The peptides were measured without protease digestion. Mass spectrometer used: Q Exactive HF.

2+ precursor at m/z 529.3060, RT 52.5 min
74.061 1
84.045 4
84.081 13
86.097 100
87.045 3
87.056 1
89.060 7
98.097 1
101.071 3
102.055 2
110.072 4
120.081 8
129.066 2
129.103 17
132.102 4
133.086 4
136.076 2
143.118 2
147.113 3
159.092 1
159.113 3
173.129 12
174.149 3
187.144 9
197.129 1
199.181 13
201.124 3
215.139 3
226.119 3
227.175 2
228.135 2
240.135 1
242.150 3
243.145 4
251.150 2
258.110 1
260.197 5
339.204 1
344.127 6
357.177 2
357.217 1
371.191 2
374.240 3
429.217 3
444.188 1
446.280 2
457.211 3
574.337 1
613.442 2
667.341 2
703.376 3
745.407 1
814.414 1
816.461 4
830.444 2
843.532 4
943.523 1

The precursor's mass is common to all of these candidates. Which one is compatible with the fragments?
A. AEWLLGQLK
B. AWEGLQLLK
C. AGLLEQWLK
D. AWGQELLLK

C, that is, AGLLEQWLK. Matched fragment ions of the b and y series: 2 for A, 3 for B, 8 for C and 2 for D.

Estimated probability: 99%
Annotation: 84.045 [Imm-E-H2O], 84.081 [Imm-K-NH3], 86.097 [Imm-L/I], 101.071 [a2+], 102.055 [Imm-E], 129.066 [b2+], 129.103 [y1-H2O+], 147.113 [y1+], 159.092 [Imm-W], 199.181 [LL-CO internal], 227.175 [LL internal], 242.150 [b3+], 258.110 [EQ internal], 260.197 [y2+], 371.191 [LEQ internal], 444.188 [EQW internal], 446.280 [y3+], 574.337 [y4+], 703.376 [y5+], 816.461 [y6+]